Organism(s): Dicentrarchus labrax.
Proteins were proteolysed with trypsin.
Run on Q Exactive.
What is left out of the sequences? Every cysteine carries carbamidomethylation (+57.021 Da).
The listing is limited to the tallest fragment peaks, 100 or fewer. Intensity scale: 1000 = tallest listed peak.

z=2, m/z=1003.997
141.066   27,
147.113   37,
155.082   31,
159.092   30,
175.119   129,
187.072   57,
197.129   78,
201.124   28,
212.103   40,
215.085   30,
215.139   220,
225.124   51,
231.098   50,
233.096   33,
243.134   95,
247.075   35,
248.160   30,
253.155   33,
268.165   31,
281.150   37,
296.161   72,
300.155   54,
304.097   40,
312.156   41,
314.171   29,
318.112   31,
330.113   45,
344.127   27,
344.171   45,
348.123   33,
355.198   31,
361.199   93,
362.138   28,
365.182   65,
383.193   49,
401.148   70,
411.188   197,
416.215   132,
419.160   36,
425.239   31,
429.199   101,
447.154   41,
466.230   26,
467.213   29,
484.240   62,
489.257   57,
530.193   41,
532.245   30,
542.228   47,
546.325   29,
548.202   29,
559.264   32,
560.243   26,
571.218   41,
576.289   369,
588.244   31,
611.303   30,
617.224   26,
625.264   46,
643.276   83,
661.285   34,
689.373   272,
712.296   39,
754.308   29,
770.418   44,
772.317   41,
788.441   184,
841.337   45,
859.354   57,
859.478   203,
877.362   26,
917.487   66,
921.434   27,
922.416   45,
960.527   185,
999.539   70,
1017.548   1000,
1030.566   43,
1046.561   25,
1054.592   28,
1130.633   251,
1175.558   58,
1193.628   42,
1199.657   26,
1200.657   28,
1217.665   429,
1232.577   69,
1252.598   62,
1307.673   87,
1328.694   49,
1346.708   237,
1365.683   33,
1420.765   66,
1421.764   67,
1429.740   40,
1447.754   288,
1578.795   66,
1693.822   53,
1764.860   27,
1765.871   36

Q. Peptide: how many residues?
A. The peptide has 18 residues.

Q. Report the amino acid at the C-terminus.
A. R (arginine).

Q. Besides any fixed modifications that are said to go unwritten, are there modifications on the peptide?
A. No, none.

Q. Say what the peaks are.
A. {"159.09": "immonium W", "175.12": "y1+", "187.07": "int(AD)", "201.12": "int(SI)", "215.09": "int(MT-H2O)", "215.14": "a2+", "225.12": "b2-H2O+", "231.10": "int(TE)", "233.10": "int(MT)", "243.13": "b2+", "247.08": "int(DM)", "296.16": "b3-H2O+", "300.16": "int(IAD)", "314.17": "b3+", "318.11": "int(ADM)", "330.11": "int(DMT-H2O)", "344.13": "int(MTE-H2O)", "344.17": "y2-NH3+", "348.12": "int(DMT)", "361.20": "y2+", "362.14": "int(MTE)", "411.19": "b4-H2O+", "419.16": "int(ADMT)", "429.20": "b4+", "489.26": "y3+", "532.25": "a5+", "542.23": "b5-H2O+", "559.26": "y4-NH3+", "560.24": "b5+", "576.29": "y4+", "643.28": "b6-H2O+", "661.29": "b6+", "689.37": "y5+", "772.32": "b7-H2O+", "788.44": "y6+", "859.35": "b8-H2O+", "859.48": "y7+", "877.36": "b8+", "960.53": "y8+", "999.54": "y9-H2O+", "1017.55": "y9+", "1130.63": "y10+", "1199.66": "y11-H2O+", "1200.66": "y11-H2O+ isotope", "1217.67": "y11+", "1328.69": "y12-H2O+", "1346.71": "y12+", "1429.74": "y13-H2O+", "1447.75": "y13+", "1578.80": "y14+", "1693.82": "y15+", "1764.86": "y16+", "1765.87": "y16+ isotope"}

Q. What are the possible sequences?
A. EIADMTESIGTAVISQWR
Match probability: 99%
Not ruled out: -

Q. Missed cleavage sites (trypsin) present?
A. There are none.

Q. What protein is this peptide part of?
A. Alanine--tRNA ligase (AARS, A0A8P4K7R8), residues 802 to 819.

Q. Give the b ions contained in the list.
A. b2, b3, b4, b5, b6 and b8.